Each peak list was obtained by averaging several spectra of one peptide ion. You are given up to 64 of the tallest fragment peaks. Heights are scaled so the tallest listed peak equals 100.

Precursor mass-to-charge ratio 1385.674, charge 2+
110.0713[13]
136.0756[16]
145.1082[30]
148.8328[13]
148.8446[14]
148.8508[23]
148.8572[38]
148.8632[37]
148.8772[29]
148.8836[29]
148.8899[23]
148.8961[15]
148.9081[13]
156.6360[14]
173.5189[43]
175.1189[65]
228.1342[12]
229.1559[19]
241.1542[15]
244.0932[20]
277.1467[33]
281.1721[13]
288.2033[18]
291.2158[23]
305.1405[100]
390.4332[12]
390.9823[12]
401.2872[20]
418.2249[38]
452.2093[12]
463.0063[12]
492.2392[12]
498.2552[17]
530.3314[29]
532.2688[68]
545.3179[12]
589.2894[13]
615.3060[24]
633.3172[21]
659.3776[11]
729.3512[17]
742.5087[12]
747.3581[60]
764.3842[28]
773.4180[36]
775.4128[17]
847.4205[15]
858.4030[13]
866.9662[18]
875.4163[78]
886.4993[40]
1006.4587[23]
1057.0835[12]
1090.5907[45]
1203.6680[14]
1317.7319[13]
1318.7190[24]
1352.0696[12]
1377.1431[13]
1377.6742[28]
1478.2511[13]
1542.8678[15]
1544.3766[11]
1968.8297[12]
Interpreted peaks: y1 at 175.1189, y2 at 288.2033, y3 at 401.2872, y4 at 530.3314, y5 at 659.3776, y6 at 773.4180, y7 at 886.4993, y9 at 1090.5907, y10 at 1203.6680, y11 at 1317.7319, b1 at 305.1405, b2 at 418.2249, b3 at 532.2688, b4 at 633.3172, b5 at 747.3581, b6 at 875.4163, b7 at 1006.4587, b4-H2O at 615.3060, b5-H2O at 729.3512, a1 at 277.1467, a6 at 847.4205, int. LN at 228.1342, int. EN at 244.0932, whole tag at 145.1082
Interpretation: [+144.1021]-C[+57.0215]LNTNQMGNFENIGFINEELLR
Est. probability: 99%
Chemical formula: C116[13C]3H188N33[15N]O38S2
Stretches of unproven order: G8-E11, G14-F15

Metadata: The biological source of the sample is Plasmodium falciparum. Fragmentation | HCD.